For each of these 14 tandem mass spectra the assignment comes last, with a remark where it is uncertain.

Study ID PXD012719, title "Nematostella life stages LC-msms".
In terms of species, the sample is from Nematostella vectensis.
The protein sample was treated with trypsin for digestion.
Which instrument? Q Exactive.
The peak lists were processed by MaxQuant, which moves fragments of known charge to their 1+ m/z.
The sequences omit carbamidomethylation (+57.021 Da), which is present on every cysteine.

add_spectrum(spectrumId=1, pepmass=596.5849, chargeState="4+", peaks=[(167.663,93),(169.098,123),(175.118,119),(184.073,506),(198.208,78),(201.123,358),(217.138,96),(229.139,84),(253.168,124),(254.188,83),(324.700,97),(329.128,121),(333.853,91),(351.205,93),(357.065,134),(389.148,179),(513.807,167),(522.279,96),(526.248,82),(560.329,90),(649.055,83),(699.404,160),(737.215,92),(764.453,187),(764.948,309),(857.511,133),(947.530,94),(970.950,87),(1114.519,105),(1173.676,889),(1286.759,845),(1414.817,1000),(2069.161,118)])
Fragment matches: y(1)+ +R = 175.118, y(9)++ = 513.807, y(10)+ +F = 1173.676, y(11)+ +L = 1286.759, y(12)+ +Q = 1414.817, y(13)++ +L = 764.453, y(15)++ +SV = 857.511, b(3)+ +DLC = 389.148, y(12)-NH3++ = 699.404, a(2)+ = 201.123, int. PA = 169.098, int. CPA = 329.128, y(13)++ 13C = 764.948
Match: DLCPAISVLQLFLSSPRPTLR (90%)
Elemental formula: C107H179N29O30S
Bonds covered: 8 of 20

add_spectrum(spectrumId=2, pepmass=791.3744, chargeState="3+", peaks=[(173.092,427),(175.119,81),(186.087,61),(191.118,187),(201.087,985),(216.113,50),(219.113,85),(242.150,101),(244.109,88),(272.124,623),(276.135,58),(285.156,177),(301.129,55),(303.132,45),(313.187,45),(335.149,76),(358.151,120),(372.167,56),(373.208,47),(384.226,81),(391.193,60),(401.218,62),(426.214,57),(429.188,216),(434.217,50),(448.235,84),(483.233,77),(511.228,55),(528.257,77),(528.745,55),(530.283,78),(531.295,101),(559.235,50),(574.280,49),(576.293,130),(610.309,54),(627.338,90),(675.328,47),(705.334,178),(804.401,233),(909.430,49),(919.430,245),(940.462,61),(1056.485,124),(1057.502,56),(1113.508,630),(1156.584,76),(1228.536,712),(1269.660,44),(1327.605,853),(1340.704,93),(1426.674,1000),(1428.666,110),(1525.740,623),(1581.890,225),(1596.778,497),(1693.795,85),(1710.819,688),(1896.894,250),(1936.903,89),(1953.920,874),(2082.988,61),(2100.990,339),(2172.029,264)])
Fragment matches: y(1)+ +R = 175.119, y(2)+ +C = 335.149, y(3)+ +I = 448.235, y(4)+ +Q = 576.293, y(5)+ +E = 705.334, y(6)+ +V = 804.401, y(7)+ +D = 919.430, y(8)+ +H = 1056.485, y(8)++ = 528.745, y(9)+ +G = 1113.508, y(10)+ +D = 1228.536, y(11)+ +V = 1327.605, y(12)+ +V = 1426.674, y(13)+ +V = 1525.740, y(14)+ +A = 1596.778, y(15)+ +N = 1710.819, y(16)+ +W = 1896.894, y(17)+ +G = 1953.920, y(18)+ +F = 2100.990, y(19)+ +A = 2172.029, b(2)+ +AE = 201.087, b(3)+ +A = 272.124, y(15)-NH3+ = 1693.795, y(17)-NH3+ = 1936.903, y(18)-H2O+ = 2082.988, a(2)+ = 173.092, int. NA = 186.087, int. AF-CO = 191.118, int. GW-CO = 216.113, int. AF = 219.113, int. QI = 242.150, int. GW = 244.109, int. AFG = 276.135, int. NAV = 285.156, int. WN = 301.129, int. GWN = 358.151, int. WNA = 372.167, int. NAVV = 384.226, int. GWNA = 429.188
Match: AEAFGWNAVVVDGHDVEQICR (99%)
Elemental formula: C103H154N30O33S
Bonds covered: 19 of 20

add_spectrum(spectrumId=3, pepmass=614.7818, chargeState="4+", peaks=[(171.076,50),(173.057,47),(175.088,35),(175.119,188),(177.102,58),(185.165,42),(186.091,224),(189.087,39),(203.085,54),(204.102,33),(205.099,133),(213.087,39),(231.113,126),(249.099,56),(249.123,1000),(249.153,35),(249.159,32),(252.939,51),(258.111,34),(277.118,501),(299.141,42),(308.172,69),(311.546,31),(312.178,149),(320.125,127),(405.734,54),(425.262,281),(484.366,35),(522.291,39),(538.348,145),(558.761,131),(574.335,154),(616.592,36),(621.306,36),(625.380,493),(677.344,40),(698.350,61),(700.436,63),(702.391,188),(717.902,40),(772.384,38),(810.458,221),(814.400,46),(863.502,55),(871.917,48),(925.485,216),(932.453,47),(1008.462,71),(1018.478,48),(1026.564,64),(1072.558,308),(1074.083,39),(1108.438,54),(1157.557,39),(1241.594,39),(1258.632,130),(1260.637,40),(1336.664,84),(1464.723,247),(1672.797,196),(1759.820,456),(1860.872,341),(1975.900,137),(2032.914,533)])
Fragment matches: y(1)+ +R = 175.119, y(2)+ +H = 312.178, y(3)+ +L = 425.262, y(4)+ +L = 538.348, y(5)+ +S = 625.380, y(7)+ +GQ = 810.458, y(7)++ = 405.734, y(8)+ +D = 925.485, y(9)+ +F = 1072.558, y(10)+ +W = 1258.632, y(11)++ +H = 698.350, y(13)+ +YN = 1672.797, y(14)+ +S = 1759.820, y(15)+ +T = 1860.872, y(16)+ +D = 1975.900, y(17)+ +G = 2032.914, b(2)+ +FE = 277.118, y(10)-NH3+ = 1241.594, y(10)-NH3++ = 621.306, y(17)-NH3++ = 1008.462, a(2)+ = 249.123, int. TS-H2O = 171.076, int. GD = 173.057, int. FG-CO = 177.102, int. TS = 189.087, int. FG = 205.099, int. FGD = 320.125
Match: FEFGDTSYNHWFDGQSLLHR (99%)
Elemental formula: C113H150N30O33
Bonds covered: 16 of 19

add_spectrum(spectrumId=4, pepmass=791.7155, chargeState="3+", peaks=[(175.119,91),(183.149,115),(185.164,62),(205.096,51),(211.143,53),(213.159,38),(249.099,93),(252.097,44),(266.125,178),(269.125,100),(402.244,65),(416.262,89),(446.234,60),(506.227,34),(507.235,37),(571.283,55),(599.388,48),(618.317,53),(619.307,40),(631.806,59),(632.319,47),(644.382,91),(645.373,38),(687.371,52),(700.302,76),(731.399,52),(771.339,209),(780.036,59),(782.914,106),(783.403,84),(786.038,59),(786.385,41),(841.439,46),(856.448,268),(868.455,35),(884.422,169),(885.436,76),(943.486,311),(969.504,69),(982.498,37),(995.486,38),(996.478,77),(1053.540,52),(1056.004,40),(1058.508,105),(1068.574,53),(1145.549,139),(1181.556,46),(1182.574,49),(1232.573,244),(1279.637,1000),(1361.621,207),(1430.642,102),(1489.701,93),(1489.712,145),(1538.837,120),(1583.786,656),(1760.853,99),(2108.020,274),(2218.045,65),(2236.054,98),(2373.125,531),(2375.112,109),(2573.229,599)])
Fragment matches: y(1)+ +R = 175.119, y(3)+ +QL = 416.262, y(5)+ +LD = 644.382, y(7)+ +PD = 856.448, y(8)+ +S = 943.486, y(9)+ +D = 1058.508, y(10)+ +S = 1145.549, y(11)+ +S = 1232.573, y(12)+ +E = 1361.621, y(13)+ +K = 1489.712, y(19)+ = 2108.020, y(20)+ +Q = 2236.054, b(2)+ +HQ = 266.125, b(6)+ = 700.302, b(7)+ +A = 771.339, b(8)+ +I = 884.422, b(10)++ +KE = 571.283, b(13)+ +SSD = 1430.642, y(20)-H2O+ = 2218.045, b(2)-NH3+ = 249.099, b(9)-NH3+ = 995.486, p-NH3+++ = 786.038, p+ = 2373.125
Match: HQSFEAAIKESSDSPDLDQLR (99%)
Elemental formula: C100H157N29O38
Bonds covered: 14 of 20

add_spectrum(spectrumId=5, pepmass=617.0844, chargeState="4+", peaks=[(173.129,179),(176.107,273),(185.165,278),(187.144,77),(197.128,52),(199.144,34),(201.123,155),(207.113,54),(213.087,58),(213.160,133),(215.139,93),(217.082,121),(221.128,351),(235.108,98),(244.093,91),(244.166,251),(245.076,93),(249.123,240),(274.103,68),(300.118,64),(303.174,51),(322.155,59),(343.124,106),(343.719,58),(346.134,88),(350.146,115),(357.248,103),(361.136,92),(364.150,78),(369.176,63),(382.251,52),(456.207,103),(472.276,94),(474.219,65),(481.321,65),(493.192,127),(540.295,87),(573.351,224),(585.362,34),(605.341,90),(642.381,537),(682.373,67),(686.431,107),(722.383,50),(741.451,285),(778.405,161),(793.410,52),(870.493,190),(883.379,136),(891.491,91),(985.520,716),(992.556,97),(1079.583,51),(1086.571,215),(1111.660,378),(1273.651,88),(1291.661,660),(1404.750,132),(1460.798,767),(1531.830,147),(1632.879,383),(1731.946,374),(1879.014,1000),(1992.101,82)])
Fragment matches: y(5)+ = 573.351, y(6)+ +I = 686.431, y(6)++ = 343.719, y(11)+ = 1111.660, y(13)++ +HD = 682.373, y(14)+ +P = 1460.798, y(15)+ +A = 1531.830, y(16)+ +T = 1632.879, y(17)+ +V = 1731.946, y(18)+ +F = 1879.014, y(19)+ +I = 1992.101, b(2)+ +IS = 201.123, b(5)+ +GDT = 474.219, y(14)-NH3++ = 722.383, b(5)-H2O+ = 456.207, a(2)+ = 173.129, int. GDT = 274.103, int. PHD = 350.146, int. SGDT = 361.136
Match: ISGDTIFVTAPHDPTGGIIGVNRK (90%)
Elemental formula: C109H177N31O34
Bonds covered: 11 of 23

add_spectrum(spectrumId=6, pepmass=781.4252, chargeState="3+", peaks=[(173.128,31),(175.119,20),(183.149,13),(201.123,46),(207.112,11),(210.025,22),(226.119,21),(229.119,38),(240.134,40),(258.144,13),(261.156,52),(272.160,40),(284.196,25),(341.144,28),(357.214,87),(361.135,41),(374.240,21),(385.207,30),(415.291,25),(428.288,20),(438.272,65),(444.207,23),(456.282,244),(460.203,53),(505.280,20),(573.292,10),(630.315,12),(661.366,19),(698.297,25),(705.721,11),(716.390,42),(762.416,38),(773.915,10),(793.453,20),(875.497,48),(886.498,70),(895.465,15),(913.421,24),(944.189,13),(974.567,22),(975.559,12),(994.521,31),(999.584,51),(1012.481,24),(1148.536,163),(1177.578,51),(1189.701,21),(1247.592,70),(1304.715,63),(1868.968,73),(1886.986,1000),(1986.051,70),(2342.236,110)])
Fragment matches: y(2)+ +NK = 261.156, y(3)+ +I = 374.240, y(4)+ +M = 505.280, y(6)+ +GV = 661.366, y(7)+ +T = 762.416, y(8)+ +L = 875.497, y(9)+ +V = 974.567, y(11)+ +SK = 1189.701, y(12)+ +D = 1304.715, y(14)++ +IE = 773.915, y(17)++ +GGE = 895.465, y(18)+ +P = 1886.986, y(19)+ +V = 1986.051, b(2)+ +VE = 229.119, b(3)+ +K = 357.214, b(4)+ +V = 456.282, y(18)-H2O+ = 1868.968, b(4)-H2O+ = 438.272, a(2)+ = 201.123, a(4)+ = 428.288, int. EK-H2O = 240.134, int. EK = 258.144, int. LTG = 272.160, int. PGGE = 341.144, int. EDSK = 460.203
Match: VEKVPGGEIEDSKVLTGVMINK (99%)
Elemental formula: C102H176N26O34S
Bonds covered: 14 of 21

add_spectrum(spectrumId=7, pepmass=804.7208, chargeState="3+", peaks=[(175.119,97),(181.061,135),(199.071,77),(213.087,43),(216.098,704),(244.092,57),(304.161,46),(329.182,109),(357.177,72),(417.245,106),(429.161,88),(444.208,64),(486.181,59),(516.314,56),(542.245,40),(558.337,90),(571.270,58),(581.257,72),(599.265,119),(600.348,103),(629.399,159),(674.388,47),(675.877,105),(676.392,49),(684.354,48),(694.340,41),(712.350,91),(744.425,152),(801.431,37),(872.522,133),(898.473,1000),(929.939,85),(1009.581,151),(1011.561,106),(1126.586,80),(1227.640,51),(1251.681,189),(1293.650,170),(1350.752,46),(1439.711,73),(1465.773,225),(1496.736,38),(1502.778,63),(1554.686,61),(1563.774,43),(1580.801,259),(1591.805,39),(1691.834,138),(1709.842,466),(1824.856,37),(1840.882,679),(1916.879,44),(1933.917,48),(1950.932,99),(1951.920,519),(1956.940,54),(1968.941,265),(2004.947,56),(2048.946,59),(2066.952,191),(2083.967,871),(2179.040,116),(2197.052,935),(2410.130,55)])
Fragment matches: y(1)+ +R = 175.119, y(2)+ +E = 304.161, y(3)+ +I = 417.245, y(4)+ +V = 516.314, y(5)+ +L = 629.399, y(6)+ +D = 744.425, y(7)+ +K = 872.522, y(8)+ +H = 1009.581, y(10)+ +NQ = 1251.681, y(11)+ +V = 1350.752, y(11)++ = 675.877, y(12)+ +D = 1465.773, y(13)+ +D = 1580.801, y(14)+ +E = 1709.842, y(15)+ +M = 1840.882, y(16)+ +Q = 1968.941, y(17)+ +D = 2083.967, y(18)+ +L = 2197.052, b(2)+ +SQ = 216.098, b(3)+ +L = 329.182, b(4)+ +D = 444.208, y(13)-NH3+ = 1563.774, y(14)-H2O+ = 1691.834, y(16)-H2O+ = 1950.932, y(16)-NH3+ = 1951.920, y(17)-NH3+ = 2066.952, y(18)-H2O+ = 2179.040, b(2)-NH3+ = 199.071, int. DQ = 244.092, int. QLD = 357.177
Match: SQLDQMEDDVNQHKDLVIER (99%)
Elemental formula: C99H162N30O38S
Bonds covered: 17 of 19

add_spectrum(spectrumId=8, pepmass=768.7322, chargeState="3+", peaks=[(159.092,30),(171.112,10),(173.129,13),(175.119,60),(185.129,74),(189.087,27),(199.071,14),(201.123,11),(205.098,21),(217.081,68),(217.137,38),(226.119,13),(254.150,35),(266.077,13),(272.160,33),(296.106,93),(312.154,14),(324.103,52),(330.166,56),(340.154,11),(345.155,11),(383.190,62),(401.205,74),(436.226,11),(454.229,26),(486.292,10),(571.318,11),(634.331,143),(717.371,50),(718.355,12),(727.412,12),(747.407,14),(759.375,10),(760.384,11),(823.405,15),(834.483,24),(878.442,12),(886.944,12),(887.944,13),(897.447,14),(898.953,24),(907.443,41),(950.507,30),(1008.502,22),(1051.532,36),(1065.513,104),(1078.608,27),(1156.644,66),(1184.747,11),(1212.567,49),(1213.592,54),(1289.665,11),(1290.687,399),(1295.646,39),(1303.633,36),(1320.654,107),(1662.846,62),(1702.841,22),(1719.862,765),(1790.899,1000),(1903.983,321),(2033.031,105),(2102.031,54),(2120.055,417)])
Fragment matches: y(1)+ +R = 175.119, y(10)+ = 1320.654, y(11)++ +L = 717.371, y(13)+ +QT = 1662.846, y(14)+ +G = 1719.862, y(15)+ +A = 1790.899, y(16)+ +I = 1903.983, y(17)+ +E = 2033.031, y(18)+ +S = 2120.055, b(2)+ +AL = 185.129, b(3)+ +S = 272.160, b(4)+ +E = 401.205, y(10)-NH3+ = 1303.633, y(12)-NH3++ = 759.375, y(13)-NH3++ = 823.405, y(14)-NH3+ = 1702.841, y(15)-H2O++ = 886.944, y(17)-NH3++ = 1008.502, y(18)-H2O+ = 2102.031, y(18)-H2O++ = 1051.532, b(3)-H2O+ = 254.150, b(4)-H2O+ = 383.190, int. LS-CO = 173.129, int. SE-CO = 189.087, int. SE-H2O = 199.071, int. LS = 201.123, int. SE = 217.081, int. LSE-H2O = 312.154, int. LSE = 330.166
Match: ALSEIAGQTLPYETQEEIRR (90%)
Elemental formula: C99H162N28O35
Bonds covered: 9 of 19

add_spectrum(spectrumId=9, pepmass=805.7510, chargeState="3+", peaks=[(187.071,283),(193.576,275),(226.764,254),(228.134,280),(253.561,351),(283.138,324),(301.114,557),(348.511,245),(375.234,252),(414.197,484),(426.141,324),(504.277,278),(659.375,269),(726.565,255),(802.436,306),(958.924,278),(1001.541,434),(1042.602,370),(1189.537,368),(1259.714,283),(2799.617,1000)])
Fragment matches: y(3)+ +SLR = 375.234, y(4)+ +E = 504.277, b(2)+ +DA = 187.071, b(3)+ +N = 301.114, b(4)+ +I = 414.197
Match: DANIVELSGKLEDSNNLVESLR (60%)

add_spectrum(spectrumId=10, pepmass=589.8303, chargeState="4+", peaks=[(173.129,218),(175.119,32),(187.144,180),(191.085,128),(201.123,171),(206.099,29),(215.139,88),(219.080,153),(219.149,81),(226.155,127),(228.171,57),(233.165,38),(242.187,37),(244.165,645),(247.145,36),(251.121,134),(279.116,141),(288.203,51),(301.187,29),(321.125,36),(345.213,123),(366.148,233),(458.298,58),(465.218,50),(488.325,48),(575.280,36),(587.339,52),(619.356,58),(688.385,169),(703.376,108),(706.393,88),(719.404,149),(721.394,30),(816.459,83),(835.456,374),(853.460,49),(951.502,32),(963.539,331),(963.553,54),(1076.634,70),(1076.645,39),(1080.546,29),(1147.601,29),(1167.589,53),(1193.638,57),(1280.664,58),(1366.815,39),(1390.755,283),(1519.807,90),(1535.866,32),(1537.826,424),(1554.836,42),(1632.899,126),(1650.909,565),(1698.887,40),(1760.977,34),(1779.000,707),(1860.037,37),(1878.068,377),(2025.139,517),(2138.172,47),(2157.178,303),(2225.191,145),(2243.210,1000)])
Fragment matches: y(2)+ +PK = 244.165, y(3)+ +T = 345.213, y(4)+ +I = 458.298, y(5)+ +E = 587.339, y(6)+ +T = 688.385, y(7)+ +F = 835.456, y(8)+ +K = 963.553, y(9)+ +L = 1076.634, y(12)+ +GQE = 1390.755, y(13)+ +F = 1537.826, y(14)+ +L = 1650.909, y(15)+ +K = 1779.000, y(16)+ +V = 1878.068, y(17)+ +F = 2025.139, y(18)+++ +M = 719.404, y(19)+ +S = 2243.210, b(2)+ +IS = 201.123, b(6)+ = 706.393, b(11)+ = 1280.664, y(2)-H2O+ = 226.155, y(13)-H2O+ = 1519.807, y(14)-H2O+ = 1632.899, y(15)-H2O+ = 1760.977, y(18)-H2O+ = 2138.172, y(19)-H2O+ = 2225.191, a(2)+ = 173.129, int. IT-CO = 187.144, int. SM-CO = 191.085, int. IT = 215.139, int. SM = 219.080, int. FV-CO = 219.149, int. VK = 228.171, int. KL = 242.187, int. FV = 247.145, int. MF-CO = 251.121, int. MF = 279.116, int. SMF = 366.148, int. SMFV = 465.218, int. FVKL = 488.325
Match: ISMFVKLFGQELKFTEITPK (99%)
Elemental formula: C112H178N24O29S
Bonds covered: 16 of 19

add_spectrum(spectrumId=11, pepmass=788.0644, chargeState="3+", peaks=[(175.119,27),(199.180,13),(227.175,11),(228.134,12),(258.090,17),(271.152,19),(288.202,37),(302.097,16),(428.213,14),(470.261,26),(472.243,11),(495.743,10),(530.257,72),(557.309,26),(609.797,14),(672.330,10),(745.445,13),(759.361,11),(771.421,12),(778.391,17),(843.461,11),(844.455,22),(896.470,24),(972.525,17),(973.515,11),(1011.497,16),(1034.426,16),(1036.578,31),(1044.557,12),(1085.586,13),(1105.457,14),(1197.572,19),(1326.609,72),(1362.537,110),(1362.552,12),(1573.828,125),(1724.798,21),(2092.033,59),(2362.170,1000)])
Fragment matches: y(1)+ +R = 175.119, y(7)+ = 896.470, y(8)+ +D = 1011.497, y(10)+ +GE = 1197.572, y(11)+ +E = 1326.609, y(18)+ = 2092.033, b(3)+ +GGR = 271.152, b(10)+ = 1036.578, p+ = 2362.170
Match: GGRPVIEVIDEGEDRSAPFYR (90%)
Elemental formula: C103H160N30O34
Bonds covered: 6 of 20

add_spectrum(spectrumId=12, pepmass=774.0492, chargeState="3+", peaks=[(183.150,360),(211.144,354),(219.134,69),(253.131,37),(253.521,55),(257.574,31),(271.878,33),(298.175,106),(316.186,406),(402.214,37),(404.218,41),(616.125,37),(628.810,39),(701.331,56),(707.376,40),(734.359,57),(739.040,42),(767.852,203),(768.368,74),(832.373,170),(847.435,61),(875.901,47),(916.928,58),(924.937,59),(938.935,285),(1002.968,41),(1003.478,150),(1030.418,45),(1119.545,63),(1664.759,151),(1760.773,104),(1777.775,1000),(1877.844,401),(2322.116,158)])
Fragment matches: y(2)+ +LS = 219.134, y(3)+ +P = 316.186, b(7)+ = 734.359, b(8)+ +I = 847.435, b(11)+ +GQS = 1119.545, b(12)++ +H = 628.810, b(14)++ +YD = 767.852, b(15)++ +E = 832.373, b(16)+ +N = 1777.775, b(17)++ +V = 938.935, b(18)++ +K = 1002.968, y(3)-H2O+ = 298.175, b(13)-H2O++ = 701.331, b(16)-NH3+ = 1760.773, p-NH3+++ = 768.368, int. PL-CO = 183.150, int. PL = 211.144
Match: YRTAGNAIGQSHYDENVKPLS (99%)
Elemental formula: C100H154N30O34
Bonds covered: 10 of 20

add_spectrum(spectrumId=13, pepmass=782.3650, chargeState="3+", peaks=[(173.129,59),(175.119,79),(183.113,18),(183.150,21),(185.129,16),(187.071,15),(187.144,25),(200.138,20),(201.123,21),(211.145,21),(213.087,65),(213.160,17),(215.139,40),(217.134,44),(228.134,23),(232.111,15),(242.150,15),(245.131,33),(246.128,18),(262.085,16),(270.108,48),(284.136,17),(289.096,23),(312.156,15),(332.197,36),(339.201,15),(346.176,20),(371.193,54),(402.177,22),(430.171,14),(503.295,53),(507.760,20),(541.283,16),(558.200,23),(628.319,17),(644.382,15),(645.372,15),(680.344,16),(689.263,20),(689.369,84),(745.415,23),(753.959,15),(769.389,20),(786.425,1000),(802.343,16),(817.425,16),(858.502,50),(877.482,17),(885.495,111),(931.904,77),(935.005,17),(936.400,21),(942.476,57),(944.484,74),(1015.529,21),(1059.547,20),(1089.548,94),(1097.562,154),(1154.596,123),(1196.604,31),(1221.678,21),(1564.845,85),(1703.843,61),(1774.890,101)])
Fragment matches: y(1)+ +R = 175.119, y(4)+ +TNL = 503.295, y(5)+ +W = 689.369, y(6)+ +P = 786.425, y(7)+ +V = 885.495, y(9)+ +PD = 1097.562, y(10)+ +G = 1154.596, b(2)+ +DA = 187.071, b(4)+ +GW = 430.171, b(6)+ +CV = 689.263, b(7)+ +L = 802.343, y(6)-NH3+ = 769.389, a(4)+ = 402.177, int. LT-CO = 187.144, int. NL-CO = 200.138, int. PD = 213.087, int. VL = 213.160, int. LT = 215.139, int. NL = 228.134, int. TC = 262.085, int. GPD = 270.108, int. CQ = 289.096, int. PDV = 312.156
Match: DAGWCVLTCQGPDVPWTNLR (99%)
Elemental formula: C102H153N29O31S2
Bonds covered: 11 of 19

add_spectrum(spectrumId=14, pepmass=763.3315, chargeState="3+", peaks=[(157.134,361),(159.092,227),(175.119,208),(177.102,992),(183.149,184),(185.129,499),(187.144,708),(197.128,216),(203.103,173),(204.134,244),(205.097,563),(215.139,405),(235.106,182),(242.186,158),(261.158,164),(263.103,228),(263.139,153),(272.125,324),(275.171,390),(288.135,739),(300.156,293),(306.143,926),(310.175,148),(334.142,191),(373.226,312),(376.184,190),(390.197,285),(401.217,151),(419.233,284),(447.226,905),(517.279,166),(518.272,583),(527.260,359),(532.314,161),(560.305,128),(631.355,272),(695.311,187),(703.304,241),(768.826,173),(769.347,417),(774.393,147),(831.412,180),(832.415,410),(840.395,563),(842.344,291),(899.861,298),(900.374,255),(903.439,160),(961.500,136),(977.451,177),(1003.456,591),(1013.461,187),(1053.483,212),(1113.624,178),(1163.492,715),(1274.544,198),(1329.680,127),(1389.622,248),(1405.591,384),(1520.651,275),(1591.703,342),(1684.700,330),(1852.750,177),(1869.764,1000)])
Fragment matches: y(2)+ +GK = 204.134, y(3)+ +A = 275.171, y(4)+ +D = 390.197, y(5)+ +H = 527.260, y(7)+ +NQ = 769.347, y(8)+ +A = 840.395, y(9)+ +Y = 1003.456, y(10)+ +C = 1163.492, y(12)+ +NQ = 1405.591, y(12)++ = 703.304, y(13)++ +M = 768.826, y(14)++ +F = 842.344, y(15)++ +D = 899.861, y(16)+ +A = 1869.764, b(2)+ +GF = 205.097, b(3)+ +T = 306.143, b(4)+ +L = 419.233, y(7)-H2O++ = 376.184, y(11)-NH3+ = 1274.544, y(16)-NH3+ = 1852.750, b(3)-H2O+ = 288.135, b(4)-H2O+ = 401.217, a(2)+ = 177.102, int. LA-CO = 157.134, int. LA = 185.129, int. TL-CO = 187.144, int. TL-H2O = 197.128, int. TL = 215.139, int. YA = 235.106, int. DF = 263.103, int. LAD = 300.156, int. ADF = 334.142, int. LADF = 447.226
Match: GFTLADFMNQCYANQHDAGK (99%)
Elemental formula: C98H142N28O32S2
Bonds covered: 15 of 19